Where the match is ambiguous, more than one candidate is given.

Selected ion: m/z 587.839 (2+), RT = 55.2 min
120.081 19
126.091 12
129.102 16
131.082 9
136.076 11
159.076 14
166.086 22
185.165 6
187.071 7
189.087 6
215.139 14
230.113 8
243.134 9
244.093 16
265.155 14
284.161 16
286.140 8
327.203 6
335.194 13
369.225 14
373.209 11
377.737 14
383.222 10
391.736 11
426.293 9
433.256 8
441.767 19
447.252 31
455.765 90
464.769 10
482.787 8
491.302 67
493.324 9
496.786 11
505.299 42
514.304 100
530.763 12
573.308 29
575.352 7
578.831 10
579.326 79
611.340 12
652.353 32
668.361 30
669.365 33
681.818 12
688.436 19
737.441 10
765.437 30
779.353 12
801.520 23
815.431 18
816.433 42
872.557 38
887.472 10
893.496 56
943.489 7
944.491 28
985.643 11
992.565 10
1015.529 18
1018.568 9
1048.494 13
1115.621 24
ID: RIRENIQVF
Match confidence: high
Modifications: none
Molecular formula: C52H87N17O14
Monoisotopic mass: 1173.6618 Da
Intensity explained: 38%
Bonds covered: 6 of 8
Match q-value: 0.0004
Protein match: Aldo-keto reductase family 1 member C4 (AKR1C4, P17516)
Residues: 276-284
Taxon: Homo sapiens
Neutral mass: 1173.663 Da
Residues whose order the peaks leave open: I2-R3, E4-N5
Annotated peaks: {"imm(F)": 120.081, "y1": 166.086, "y2": 265.155, "b5(2+)": 335.194, "b6-NH3(2+)": 383.222, "b6(2+)": 391.736, "b3": 426.293, "b7-NH3(2+)": 447.252, "b7(2+)": 455.765, "b8-NH3(2+)": 496.786, "b8(2+)": 505.299, "precursor-H2O(2+)": 578.831, "precursor-NH3(2+)": 579.326, "b5-NH3": 652.353, "b6-NH3": 765.437, "y7-H2O": 887.472, "b7-NH3": 893.496, "b8-NH3": 992.565, "y8": 1018.568}

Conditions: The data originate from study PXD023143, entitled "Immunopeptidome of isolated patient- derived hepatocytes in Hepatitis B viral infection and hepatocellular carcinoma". Sampled organism(s): Homo sapiens. There was no protease digestion in this experiment. Fragmentation: HCD; instrument: Orbitrap Fusion Lumos.